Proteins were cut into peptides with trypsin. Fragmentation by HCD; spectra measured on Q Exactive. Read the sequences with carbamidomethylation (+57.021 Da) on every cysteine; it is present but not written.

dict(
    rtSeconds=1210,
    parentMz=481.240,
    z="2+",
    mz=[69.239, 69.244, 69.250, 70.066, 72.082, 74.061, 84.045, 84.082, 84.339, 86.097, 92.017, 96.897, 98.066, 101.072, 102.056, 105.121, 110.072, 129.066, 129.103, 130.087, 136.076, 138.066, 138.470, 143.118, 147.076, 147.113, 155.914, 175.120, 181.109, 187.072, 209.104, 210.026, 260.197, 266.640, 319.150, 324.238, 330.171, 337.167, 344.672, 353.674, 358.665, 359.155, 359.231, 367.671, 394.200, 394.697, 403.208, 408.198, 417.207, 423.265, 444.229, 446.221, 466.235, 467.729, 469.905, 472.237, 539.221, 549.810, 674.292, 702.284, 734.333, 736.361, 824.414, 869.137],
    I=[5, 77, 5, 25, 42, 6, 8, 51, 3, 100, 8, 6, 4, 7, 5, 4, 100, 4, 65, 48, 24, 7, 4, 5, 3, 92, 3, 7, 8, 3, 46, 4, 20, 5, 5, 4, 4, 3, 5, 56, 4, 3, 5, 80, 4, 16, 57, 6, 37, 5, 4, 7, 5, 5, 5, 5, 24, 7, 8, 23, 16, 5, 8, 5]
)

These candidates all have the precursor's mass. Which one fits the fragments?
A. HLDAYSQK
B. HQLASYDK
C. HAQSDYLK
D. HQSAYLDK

C = HAQSDYLK.

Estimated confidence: 0.99
Marked peaks:
- y1, 147.113
- y2, 260.197
- y3, 423.265
- y7, 824.414
- b2, 209.104
- b3, 337.167
- b5, 539.221
- b6, 702.284
- y1-H2O, 129.103
- y1-NH3, 130.087
- y6-NH3, 736.361
- b3-H2O, 319.150
- a2, 181.109
- a6, 674.292
- p-H2O++, 472.237
- imm. Q-NH3, 84.045
- imm. K-NH3, 84.082
- imm. L/I, 86.097
- imm. Q, 101.072
- imm. H, 110.072
- imm. Y, 136.076